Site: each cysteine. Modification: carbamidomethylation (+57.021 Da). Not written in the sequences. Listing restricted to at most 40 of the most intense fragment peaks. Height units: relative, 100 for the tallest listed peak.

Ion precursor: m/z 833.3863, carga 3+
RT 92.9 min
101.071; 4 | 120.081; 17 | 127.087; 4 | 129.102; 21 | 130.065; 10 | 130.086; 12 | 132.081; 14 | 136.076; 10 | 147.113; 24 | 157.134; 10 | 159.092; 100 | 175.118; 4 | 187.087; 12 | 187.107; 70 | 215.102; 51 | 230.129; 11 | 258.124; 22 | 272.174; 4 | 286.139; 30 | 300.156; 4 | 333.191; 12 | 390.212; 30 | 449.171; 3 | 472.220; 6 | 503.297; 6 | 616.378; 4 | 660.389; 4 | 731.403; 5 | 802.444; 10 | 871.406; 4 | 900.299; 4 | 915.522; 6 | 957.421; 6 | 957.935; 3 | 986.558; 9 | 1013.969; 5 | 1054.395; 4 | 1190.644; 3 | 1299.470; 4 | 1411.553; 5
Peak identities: y1 147.113, y2 333.191, y3 390.212, y4 503.297, y5 616.378, y6 731.403, y7 802.444, y8 915.522, y9 986.558, y15 2+ 871.406, y17 2+ 957.421, y18 2+ 1013.969, b2 215.102, b3 286.139, b4 472.220, b9 1054.395, y1-H2O 129.102, y1-NH3 130.086, a2 187.107, int(AW-CO) 230.129, int(AW) 258.124, int(LAD) 300.156, immonium Q 101.071, immonium W 159.092
Proposed peptide: DVAWLGDCDQGCLALADLLGWK with a sodium ion in place of a proton (+21.982 Da) (unlocalised)
Conf.: good, 90%
Protein: NAD-dependent protein deacetylase sirtuin-2 (Sirt2, Q8VDQ8) | Location: 317-338 | Taxon: Mus musculus

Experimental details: The sample comes from Mus musculus. Sample conditions: strain: C57BL/6J; material: hippocampus; time: 7 days after status epilepticus induction. Digestion protease: trypsin. Acquired on Q Exactive.